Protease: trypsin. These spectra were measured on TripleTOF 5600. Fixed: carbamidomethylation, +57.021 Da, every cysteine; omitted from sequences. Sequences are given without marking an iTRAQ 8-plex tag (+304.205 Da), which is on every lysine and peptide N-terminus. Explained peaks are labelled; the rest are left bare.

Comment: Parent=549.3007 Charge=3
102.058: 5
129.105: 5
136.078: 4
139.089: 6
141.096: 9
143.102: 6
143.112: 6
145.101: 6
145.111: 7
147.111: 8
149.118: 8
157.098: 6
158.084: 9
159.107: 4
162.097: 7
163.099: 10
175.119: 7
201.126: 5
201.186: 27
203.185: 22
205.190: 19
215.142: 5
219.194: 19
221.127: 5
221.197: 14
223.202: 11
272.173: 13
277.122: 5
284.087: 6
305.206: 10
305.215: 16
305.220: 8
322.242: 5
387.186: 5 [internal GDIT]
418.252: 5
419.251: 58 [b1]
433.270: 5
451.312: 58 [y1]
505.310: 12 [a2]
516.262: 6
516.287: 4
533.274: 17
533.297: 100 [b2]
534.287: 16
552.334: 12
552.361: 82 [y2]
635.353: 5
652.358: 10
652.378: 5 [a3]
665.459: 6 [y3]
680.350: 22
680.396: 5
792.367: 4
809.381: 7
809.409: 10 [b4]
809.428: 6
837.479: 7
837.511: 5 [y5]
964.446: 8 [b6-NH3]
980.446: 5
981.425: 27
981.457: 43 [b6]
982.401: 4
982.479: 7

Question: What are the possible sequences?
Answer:
#1 NNFEGDITK (near certain)